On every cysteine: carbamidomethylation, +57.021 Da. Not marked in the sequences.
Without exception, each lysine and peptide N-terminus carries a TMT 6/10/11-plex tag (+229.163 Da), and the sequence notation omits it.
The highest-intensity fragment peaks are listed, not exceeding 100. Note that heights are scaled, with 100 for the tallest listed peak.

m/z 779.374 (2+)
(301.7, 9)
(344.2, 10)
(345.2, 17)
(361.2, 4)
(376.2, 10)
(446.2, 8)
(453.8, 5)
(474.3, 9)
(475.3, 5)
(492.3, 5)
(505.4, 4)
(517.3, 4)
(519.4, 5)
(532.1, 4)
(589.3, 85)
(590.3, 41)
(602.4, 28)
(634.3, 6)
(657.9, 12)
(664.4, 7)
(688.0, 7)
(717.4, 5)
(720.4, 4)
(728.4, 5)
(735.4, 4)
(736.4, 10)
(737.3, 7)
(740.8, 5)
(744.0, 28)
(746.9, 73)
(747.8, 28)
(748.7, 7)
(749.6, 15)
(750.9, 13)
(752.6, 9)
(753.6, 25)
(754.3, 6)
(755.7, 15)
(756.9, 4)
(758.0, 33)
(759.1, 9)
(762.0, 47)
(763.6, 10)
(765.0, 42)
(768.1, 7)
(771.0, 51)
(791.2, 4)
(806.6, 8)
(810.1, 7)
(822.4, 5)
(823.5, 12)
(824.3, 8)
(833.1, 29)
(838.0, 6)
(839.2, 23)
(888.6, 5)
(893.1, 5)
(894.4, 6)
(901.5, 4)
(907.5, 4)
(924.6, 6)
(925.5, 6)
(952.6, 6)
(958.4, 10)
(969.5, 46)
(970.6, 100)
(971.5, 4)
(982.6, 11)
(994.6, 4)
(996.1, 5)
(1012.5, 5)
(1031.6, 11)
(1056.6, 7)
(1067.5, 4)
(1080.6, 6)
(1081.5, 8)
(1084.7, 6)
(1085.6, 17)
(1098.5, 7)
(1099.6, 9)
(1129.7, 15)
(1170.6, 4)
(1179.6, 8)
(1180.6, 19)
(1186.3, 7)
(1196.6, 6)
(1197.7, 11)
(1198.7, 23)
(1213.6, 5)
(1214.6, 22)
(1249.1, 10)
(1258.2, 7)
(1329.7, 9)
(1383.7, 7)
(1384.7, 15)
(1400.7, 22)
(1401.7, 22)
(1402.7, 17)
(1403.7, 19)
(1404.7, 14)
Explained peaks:
344.2 → y2-NH3
345.2 → b1
361.2 → y2
446.2 → a2
474.3 → b2
589.3 → b3
590.3 → b3 isotope
634.3 → y5
717.4 → y6-H2O
735.4 → y6
736.4 → b4
822.4 → y7
823.5 → b5
924.6 → b6
969.5 → y8
1067.5 → y9-NH3
1080.6 → b8-H2O
1084.7 → y9
1098.5 → b8
1179.6 → b9-H2O
1196.6 → y10-NH3
1197.7 → b9
1213.6 → y10
1383.7 → b10
Sequence: DEDFSTSSVWR
Estimated probability: 99%
Modified residues: only the fixed ones | Formula: C65[13C]4H101N16[15N]O24 | Calculated mass: 1556.7310 Da | Matched intensity: 23% | From protein: Histone-lysine N-methyltransferase SETDB1 (SETDB1, Q15047) | Measured neutral mass: 1556.733 Da

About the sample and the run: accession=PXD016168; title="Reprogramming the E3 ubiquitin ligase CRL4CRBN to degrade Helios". The sample was prepared from Homo sapiens. Cleaved with trypsin. Instrument used: Orbitrap Fusion Lumos. Fragmentation used: CID. Fragment m/z values are accurate only to about 0.5.